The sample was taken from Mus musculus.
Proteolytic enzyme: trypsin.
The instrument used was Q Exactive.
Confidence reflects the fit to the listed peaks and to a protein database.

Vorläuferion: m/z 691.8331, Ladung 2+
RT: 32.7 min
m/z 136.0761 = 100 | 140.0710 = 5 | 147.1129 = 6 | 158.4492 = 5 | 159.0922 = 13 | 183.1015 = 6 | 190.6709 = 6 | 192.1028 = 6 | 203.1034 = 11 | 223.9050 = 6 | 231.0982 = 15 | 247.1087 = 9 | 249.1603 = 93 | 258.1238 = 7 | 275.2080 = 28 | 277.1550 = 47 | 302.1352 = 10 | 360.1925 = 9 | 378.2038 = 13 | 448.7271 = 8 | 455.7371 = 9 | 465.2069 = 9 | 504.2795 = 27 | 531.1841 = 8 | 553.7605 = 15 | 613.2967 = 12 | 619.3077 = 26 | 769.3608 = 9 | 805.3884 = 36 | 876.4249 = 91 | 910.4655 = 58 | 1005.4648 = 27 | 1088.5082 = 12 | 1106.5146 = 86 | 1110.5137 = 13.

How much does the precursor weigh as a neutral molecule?
The expression (m/z − 1.00728) × 2 evaluates to 1381.652 Da.

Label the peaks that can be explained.
- 147.1129: y1 +K
- 275.2080: y2 +K
- 504.2795: y4 +ND
- 619.3077: y5 +D
- 805.3884: y6 +W
- 876.4249: y7 +A
- 1005.4648: y8 +E
- 1106.5146: y9 +T
- 553.7605: y9^2
- 277.1550: b2 +LY
- 378.2038: b3 +T
- 1088.5082: y9-H2O
- 360.1925: b3-H2O
- 249.1603: a2
- 203.1034: TE-CO internal
- 231.0982: TE internal
- 258.1238: AW internal
- 302.1352: TEA internal
- 531.1841: WDND internal
- 136.0761: Y immonium
- 159.0922: W immonium

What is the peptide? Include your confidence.
LYTEAWDNDKK
ID confidence: 0.99

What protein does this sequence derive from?
Nebulin (Neb, A0A571BF58), residues 3689 to 3699.